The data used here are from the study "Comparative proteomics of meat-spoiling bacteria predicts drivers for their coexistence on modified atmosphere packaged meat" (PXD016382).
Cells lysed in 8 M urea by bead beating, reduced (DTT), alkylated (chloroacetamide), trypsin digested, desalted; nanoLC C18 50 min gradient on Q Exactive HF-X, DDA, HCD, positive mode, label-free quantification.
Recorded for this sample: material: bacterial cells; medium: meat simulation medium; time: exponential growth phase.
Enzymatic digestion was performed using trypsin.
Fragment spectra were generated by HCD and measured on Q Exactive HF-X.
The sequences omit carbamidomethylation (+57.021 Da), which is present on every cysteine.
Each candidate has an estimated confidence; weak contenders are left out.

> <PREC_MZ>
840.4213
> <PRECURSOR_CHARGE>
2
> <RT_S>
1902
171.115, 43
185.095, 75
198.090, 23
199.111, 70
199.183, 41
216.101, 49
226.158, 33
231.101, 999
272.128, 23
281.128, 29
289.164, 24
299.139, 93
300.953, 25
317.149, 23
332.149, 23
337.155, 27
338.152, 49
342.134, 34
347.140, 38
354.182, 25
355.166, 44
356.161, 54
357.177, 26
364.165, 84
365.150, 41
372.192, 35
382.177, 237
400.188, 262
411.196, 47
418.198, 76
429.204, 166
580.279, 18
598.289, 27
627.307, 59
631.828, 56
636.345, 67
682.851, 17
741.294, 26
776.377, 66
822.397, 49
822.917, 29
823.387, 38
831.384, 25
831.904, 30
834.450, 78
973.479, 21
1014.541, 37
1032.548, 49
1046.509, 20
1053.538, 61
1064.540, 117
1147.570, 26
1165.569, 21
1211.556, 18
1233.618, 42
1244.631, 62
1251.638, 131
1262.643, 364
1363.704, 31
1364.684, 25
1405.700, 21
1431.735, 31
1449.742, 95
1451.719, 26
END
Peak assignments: [(231.101, "y2 +PD"), (332.149, "y3 +T"), (429.204, "y4 +P"), (627.307, "y6 +PT"), (1064.540, "y10"), (1262.643, "y12 +PT"), (631.828, "y12^2"), (1363.704, "y13 +T"), (216.101, "b3 +GGT"), (317.149, "b4 +T"), (418.198, "b5 +T"), (1053.538, "b11"), (1251.638, "b13 +PT"), (1449.742, "b15 +PT"), (411.196, "y4-18"), (1147.570, "y11-18"), (1244.631, "y12-18"), (198.090, "b3-18"), (299.139, "b4-18"), (400.188, "b5-18"), (598.289, "b7-18"), (1233.618, "b13-18"), (1431.735, "b15-18"), (831.904, "parent-17^2"), (171.115, "int TP-28"), (199.111, "int TP"), (226.158, "int PK"), (636.345, "int PTPKPD")]
Rank 1: GGTTTPTPKPDPTPTPD
Estimated probability: 99%
Alternative assignments: nothing close
Elemental formula: C72H114N18O28
Mass error: +13.7 ppm
Share of listed intensity explained: 68%
Cleavages seen: 8 of 16
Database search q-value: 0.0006
Source protein: Peptidoglycan hydrolase (RAK27_15350, A0AAW9KA68)
Measured neutral mass: 1678.828 Da
Stretches of unproven order: G1-T3, P6-T7, P8-D11, P12-T13, P16-D17